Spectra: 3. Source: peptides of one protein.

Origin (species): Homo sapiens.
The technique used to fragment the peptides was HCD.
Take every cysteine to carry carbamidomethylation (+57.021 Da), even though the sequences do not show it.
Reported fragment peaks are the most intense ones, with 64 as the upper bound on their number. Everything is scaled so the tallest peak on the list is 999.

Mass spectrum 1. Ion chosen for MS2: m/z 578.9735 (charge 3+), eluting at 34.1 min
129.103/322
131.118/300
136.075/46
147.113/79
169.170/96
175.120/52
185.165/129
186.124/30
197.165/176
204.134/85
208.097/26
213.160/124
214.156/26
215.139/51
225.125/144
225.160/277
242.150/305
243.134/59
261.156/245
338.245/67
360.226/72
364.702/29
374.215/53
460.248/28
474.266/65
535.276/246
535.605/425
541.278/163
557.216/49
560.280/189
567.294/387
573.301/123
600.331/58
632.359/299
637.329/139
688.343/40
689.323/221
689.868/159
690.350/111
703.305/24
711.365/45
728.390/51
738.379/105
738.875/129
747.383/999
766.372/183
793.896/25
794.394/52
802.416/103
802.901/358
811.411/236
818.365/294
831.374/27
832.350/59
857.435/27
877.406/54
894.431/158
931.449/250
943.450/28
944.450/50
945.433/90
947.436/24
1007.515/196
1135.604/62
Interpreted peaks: 147.113 = y1 +K, 204.134 = y2 +G, 261.156 = y3 +G, 360.226 = y4 +V, 474.266 = y5 +N, 637.329 = y6 +Y, 766.372 = y7 +E, 894.431 = y8 +Q, 1007.515 = y9 +L, 1135.604 = y10 +K, 632.359 = y11++ +K, 689.868 = y12++ +D, 460.248 = y12+++, 747.383 = y13++ +D, 811.411 = y14++ +Q, 242.150 = b2 +LQ, 728.390 = b6, 364.702 = b6++, 688.343 = b11++, 129.103 = y1-H2O, 186.124 = y2-H2O, 877.406 = y8-NH3, 738.379 = y13-H2O++, 738.875 = y13-NH3++, 802.416 = y14-H2O++, 802.901 = y14-NH3++, 225.125 = b2-NH3, 711.365 = b6-NH3, 541.278 = b9-NH3++, 214.156 = a2, 573.301 = parent-NH3+++, 136.075 = imm Y
Possible sequences:
- LQDDKKLQEYNVGGK 99%

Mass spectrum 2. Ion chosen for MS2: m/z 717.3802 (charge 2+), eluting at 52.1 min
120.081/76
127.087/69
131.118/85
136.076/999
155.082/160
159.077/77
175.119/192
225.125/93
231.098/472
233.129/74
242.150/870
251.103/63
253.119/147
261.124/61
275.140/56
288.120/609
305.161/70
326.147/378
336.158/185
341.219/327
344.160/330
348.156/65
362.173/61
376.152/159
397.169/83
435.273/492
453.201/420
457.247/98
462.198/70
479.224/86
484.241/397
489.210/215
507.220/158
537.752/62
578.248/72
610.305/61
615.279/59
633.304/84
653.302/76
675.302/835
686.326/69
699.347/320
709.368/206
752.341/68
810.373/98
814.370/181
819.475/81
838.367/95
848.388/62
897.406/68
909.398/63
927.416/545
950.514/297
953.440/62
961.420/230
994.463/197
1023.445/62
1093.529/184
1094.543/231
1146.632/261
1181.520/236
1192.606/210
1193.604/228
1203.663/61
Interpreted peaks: 231.098 = y2 +PD, 288.120 = y3 +G, 484.241 = y5 +PV, 615.279 = y6 +M, 752.341 = y7 +H, 994.463 = y9 +LE, 1093.529 = y10 +V, 1192.606 = y11 +V, 242.150 = b2 +LQ, 341.219 = b3 +V, 819.475 = b7, 950.514 = b8 +M, 1146.632 = b10 +PV, 1203.663 = b11 +G, 225.125 = b2-NH3, 1193.604 = y11 iso1
Possible sequences:
- LQVVLEHMPVGPD 99%

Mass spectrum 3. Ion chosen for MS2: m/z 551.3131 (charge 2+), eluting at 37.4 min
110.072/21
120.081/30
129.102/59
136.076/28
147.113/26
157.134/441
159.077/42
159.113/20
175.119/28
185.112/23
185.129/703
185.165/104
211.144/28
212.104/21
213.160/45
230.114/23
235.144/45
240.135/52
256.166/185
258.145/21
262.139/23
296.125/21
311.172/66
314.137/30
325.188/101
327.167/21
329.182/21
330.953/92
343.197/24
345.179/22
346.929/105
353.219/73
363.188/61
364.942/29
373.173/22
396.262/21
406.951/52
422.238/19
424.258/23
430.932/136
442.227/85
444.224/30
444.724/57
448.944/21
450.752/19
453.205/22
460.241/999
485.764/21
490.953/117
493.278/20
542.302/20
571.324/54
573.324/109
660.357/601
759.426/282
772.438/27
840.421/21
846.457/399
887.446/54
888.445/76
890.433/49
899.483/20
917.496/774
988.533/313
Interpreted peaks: 147.113 = y1 +K, 363.188 = y3 +SE, 460.241 = y4 +P, 573.324 = y5 +I, 660.357 = y6 +S, 759.426 = y7 +V, 846.457 = y8 +S, 917.496 = y9 +A, 988.533 = y10 +A, 185.129 = b2 +IA, 256.166 = b3 +A, 343.197 = b4 +S, 129.102 = y1-H2O, 258.145 = y2-H2O, 345.179 = y3-H2O, 442.227 = y4-H2O, 899.483 = y9-H2O, 485.764 = y10-H2O++, 325.188 = b4-H2O, 424.258 = b5-H2O, 157.134 = a2, 542.302 = parent-H2O++, 159.077 = int. AS, 211.144 = int. IP, 212.104 = int. AAS-H2O, 230.114 = int. AAS, 296.125 = int. PSE-H2O, 314.137 = int. PSE, 329.182 = int. AASV
Possible sequences:
- IAASVSIPSEK 99%

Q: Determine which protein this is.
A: Large proline-rich protein BAG6 (BAG6, P46379).

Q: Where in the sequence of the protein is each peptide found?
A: IAASVSIPSEK (46-56), LQDDKKLQEYNVGGK (66-80), LQVVLEHMPVGPD (922-934).

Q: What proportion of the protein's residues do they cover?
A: The sequence coverage is 39 of 1132 residues, equal to 3%.